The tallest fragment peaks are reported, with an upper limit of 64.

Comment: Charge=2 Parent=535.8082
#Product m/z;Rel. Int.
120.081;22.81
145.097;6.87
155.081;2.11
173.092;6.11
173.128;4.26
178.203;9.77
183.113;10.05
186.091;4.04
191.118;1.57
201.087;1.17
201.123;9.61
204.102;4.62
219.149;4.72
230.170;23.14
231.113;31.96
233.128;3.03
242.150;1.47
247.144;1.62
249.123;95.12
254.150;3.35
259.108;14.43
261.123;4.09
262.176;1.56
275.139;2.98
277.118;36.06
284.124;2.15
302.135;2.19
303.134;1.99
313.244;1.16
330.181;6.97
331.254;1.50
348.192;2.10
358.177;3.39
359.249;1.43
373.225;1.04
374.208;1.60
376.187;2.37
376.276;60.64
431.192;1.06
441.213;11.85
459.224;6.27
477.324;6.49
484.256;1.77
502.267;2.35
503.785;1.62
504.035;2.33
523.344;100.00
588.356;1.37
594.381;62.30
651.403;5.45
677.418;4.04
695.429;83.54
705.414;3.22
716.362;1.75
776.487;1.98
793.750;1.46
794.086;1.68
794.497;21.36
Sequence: EFVTAFK[TMT6plex]
Reliability: very strong, 99%
Molecular formula: C49[13C]4H80N9[15N]O13; Calculated mass: 1069.6011 Da; Precursor mass error: +0.7 ppm; Intensity explained: 82%; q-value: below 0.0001; Source protein: Protein disulfide-isomerase A4 (Pdia4, P08003); Protein positions: 493-499; Measured neutral mass: 1069.602 Da; Order taken from the database: E1-F2
Fragment assignments:
  120.081 immonium F
  145.097 TA-CO internal
  155.081 TA-H2O internal
  173.092 TA internal
  173.128 VT-CO internal
  183.113 VT-H2O internal
  201.123 VT internal
  219.149 FV-CO internal
  230.170 cleaved tag
  247.144 FV internal
  249.123 a2
  259.108 b2-H2O
  277.118 b2
  348.192 a3
  358.177 b3-H2O
  359.249 y1-NH3
  376.187 b3
  376.276 y1
  459.224 b4-H2O
  523.344 y2
  594.381 y3
  677.418 y4-H2O
  695.429 y4
  776.487 y5-H2O
  794.497 y5

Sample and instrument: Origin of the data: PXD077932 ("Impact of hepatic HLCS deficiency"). Organism: Mus musculus. Sample details: run type: fraction series; material: liver; genotype: Hlcs floxed; time: 24 h fasted; tmt mix: eGFP-injected control and iCre-injected Hlcs liver knockout; fraction: 13. Cleavage enzyme: trypsin. For these measurements the instrument was Orbitrap Fusion Lumos and fragmentation was done by HCD.